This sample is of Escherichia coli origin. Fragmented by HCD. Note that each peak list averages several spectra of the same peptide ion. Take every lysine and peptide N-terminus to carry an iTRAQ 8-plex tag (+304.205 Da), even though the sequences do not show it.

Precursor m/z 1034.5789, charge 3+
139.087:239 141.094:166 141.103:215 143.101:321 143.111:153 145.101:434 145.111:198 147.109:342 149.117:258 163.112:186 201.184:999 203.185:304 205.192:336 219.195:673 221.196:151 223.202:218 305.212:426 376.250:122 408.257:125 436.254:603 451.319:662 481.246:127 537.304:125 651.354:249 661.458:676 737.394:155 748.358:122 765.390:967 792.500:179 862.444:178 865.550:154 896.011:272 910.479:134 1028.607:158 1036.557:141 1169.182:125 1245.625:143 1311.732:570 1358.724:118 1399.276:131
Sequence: MTNNPPSAQIKPGEYGFPLK
Reliability: 99%
Chemical formula: C120[13C]21H225N34[15N]3O38S
Monoisotopic mass: 3100.7148 Da
Intensity explained: 47%
Species: Escherichia coli
Order not shown by the fragments: P6-Q9, I10-K11, P12-E14, G16-F17, P18-L19
Assignments: y1 = 451.319, y3 = 661.458, y5 = 865.550, y6 = 1028.607, y9 = 1311.732, y16^2 = 1169.182, b1 = 436.254, b2 = 537.304, b4 = 765.390, b5 = 862.444, b9 = 1245.625, b11^2 = 896.011, b4-NH3 = 748.358, a1 = 408.257, a4 = 737.394, int. PPSAQ = 481.246, intact tag = 305.212